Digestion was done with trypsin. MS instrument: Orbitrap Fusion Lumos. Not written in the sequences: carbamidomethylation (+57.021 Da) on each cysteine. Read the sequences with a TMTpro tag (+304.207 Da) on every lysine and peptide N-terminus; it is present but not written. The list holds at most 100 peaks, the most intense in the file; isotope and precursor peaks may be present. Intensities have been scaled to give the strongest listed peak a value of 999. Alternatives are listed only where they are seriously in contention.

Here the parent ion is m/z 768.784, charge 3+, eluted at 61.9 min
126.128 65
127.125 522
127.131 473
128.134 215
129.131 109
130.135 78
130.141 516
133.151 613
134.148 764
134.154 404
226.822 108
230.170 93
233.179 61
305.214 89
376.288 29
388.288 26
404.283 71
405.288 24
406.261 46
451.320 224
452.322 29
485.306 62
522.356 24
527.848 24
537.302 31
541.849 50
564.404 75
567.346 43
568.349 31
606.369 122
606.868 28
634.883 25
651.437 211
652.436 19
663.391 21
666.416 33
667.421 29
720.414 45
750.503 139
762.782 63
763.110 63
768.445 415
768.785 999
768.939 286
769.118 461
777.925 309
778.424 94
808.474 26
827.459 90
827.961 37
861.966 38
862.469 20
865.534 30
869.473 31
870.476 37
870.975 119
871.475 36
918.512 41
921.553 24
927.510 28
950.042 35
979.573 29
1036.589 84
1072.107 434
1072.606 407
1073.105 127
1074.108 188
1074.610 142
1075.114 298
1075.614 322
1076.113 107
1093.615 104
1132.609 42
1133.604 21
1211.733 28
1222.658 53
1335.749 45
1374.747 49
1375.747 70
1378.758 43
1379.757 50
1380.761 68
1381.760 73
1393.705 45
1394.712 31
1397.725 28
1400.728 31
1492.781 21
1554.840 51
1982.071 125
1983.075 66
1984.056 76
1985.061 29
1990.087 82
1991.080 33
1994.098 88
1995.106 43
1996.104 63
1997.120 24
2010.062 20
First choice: TMKLEGGNDVSLK - 99%
Bonds covered: 12 of 12; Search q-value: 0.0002; Observed mass: 2303.330 Da
Assigned peaks: 126.128: reporter ion; 127.125: reporter ion; 127.131: reporter ion; 128.134: reporter ion; 129.131: reporter ion; 130.135: reporter ion; 130.141: reporter ion; 133.151: reporter ion; 134.148: reporter ion; 134.154: reporter ion; 305.214: intact tag; 406.261: b_1; 451.320: y_1; 452.322: y_1+i; 485.306: b_3^2; 537.302: b_2; 541.849: b_4^2; 564.404: y_2; 606.369: b_5^2; 606.868: b_5^2+i; 634.883: b_6^2; 651.437: y_3; 652.436: y_3+i; 663.391: b_7^2; 720.414: b_8^2; 750.503: y_4; 762.782: p-H2O^3; 763.110: p-H2O^3+i; 768.785: p^3; 769.118: p^3+i; 777.925: b_9^2; 778.424: b_9^2+i; 827.459: b_10^2; 827.961: b_10^2+i; 861.966: b_11-H2O^2; 862.469: b_11-H2O^2+i; 865.534: y_5; 870.975: b_11^2; 871.475: b_11^2+i; 918.512: b_12-H2O^2; 927.510: b_12^2; 950.042: y_12^2; 979.573: y_6; 1036.589: y_7; 1093.615: y_8; 1211.733: b_5; 1222.658: y_9; 1335.749: y_10; 1554.840: b_9